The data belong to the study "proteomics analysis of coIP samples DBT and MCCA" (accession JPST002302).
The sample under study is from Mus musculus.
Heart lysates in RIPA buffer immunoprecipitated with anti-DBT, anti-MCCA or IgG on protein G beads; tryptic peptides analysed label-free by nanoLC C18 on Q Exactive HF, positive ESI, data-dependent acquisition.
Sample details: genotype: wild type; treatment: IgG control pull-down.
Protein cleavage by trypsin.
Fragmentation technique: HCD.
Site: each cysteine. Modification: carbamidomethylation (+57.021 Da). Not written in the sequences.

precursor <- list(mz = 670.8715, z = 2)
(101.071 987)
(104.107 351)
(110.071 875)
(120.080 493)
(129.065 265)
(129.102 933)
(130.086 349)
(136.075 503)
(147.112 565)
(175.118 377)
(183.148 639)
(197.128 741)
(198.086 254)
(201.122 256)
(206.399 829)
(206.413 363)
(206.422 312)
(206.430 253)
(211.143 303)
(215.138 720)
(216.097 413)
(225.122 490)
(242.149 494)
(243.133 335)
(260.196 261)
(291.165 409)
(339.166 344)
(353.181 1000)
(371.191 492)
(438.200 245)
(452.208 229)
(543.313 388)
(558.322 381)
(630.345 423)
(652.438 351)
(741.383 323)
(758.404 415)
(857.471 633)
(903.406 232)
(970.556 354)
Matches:
1. Q[Deamidated]IQLVQSGPELK | good
2. QIQ[Deamidated]LVQSGPELK | speculative
Positional isomers that this scan does not fully resolve.
PTMs: deamidation on Q1
Chemical formula: C59H101N15O20
Calculated monoisotopic mass: 1339.7347 Da
Precursor error: -4.7 ppm
Cleavages seen: 8 of 11
Stretches of unproven order: Q1-I2, G8-E10
Peaks accounted for (top candidate):
(101.071 987) "immonium Q"
(104.107 351) "unknown"
(110.071 875) "unknown"
(120.080 493) "unknown"
(129.065 265) "unknown"
(129.102 933) "y1-H2O"
(130.086 349) "y1-NH3"
(136.075 503) "unknown"
(147.112 565) "y1"
(175.118 377) "unknown"
(183.148 639) "unknown"
(197.128 741) "unknown"
(198.086 254) "unknown"
(201.122 256) "unknown"
(206.399 829) "unknown"
(206.413 363) "unknown"
(206.422 312) "unknown"
(206.430 253) "unknown"
(211.143 303) "unknown"
(215.138 720) "a2"
(216.097 413) "unknown"
(225.122 490) "b2-H2O"
(242.149 494) "unknown"
(243.133 335) "b2"
(260.196 261) "y2"
(291.165 409) "unknown"
(339.166 344) "unknown"
(353.181 1000) "b3-H2O"
(371.191 492) "b3"
(438.200 245) "unknown"
(452.208 229) "unknown"
(543.313 388) "y5"
(558.322 381) "unknown"
(630.345 423) "y6"
(652.438 351) "unknown"
(741.383 323) "y7-NH3"
(758.404 415) "y7"
(857.471 633) "y8"
(903.406 232) "unknown"
(970.556 354) "y9"